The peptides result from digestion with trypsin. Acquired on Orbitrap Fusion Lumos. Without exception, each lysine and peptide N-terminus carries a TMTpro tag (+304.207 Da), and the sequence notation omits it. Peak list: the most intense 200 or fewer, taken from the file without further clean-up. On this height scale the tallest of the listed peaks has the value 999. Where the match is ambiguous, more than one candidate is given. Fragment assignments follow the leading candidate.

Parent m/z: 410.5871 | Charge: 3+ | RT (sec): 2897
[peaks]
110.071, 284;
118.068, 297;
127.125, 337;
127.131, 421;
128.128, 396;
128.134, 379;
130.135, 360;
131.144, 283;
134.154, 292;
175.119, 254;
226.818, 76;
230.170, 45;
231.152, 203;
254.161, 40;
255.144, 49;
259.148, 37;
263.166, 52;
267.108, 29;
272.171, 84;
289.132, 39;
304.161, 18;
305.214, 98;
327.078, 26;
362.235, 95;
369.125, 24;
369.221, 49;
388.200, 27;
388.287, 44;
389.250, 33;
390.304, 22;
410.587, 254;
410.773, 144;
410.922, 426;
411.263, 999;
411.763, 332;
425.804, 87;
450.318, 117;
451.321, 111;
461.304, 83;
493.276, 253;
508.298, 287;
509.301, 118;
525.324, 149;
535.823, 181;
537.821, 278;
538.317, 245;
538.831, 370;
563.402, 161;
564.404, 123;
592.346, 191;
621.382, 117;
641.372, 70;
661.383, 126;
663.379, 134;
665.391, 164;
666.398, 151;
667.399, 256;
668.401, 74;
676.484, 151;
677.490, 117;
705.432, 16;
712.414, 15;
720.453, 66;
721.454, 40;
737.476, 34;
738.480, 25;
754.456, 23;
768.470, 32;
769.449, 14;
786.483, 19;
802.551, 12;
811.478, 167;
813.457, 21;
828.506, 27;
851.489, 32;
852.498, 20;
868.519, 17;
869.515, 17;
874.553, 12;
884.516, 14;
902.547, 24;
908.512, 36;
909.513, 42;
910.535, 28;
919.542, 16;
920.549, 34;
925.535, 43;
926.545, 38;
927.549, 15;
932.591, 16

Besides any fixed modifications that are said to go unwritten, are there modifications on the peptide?
Negative.

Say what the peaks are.
175.119	y1
272.171	y2
525.324	y4
263.166	y4^2
737.476	y6
868.519	y7
362.235	b1
493.276	b2
592.346	b3
705.432	b4
254.161	y2-H2O
255.144	y2-NH3
508.298	y4-NH3
621.382	y5-NH3
720.453	y6-NH3
851.489	y7-NH3
410.587	prec^3
305.214	cleaved tag
127.125	reporter
127.131	reporter
128.128	reporter
128.134	reporter
130.135	reporter
131.144	reporter
134.154	reporter
509.301	y4-NH3 iso1
721.454	y6-NH3 iso1
738.480	y6 iso1
852.498	y7-NH3 iso1
869.515	y7 iso1

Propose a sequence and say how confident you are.
GMVLPRPR [99%]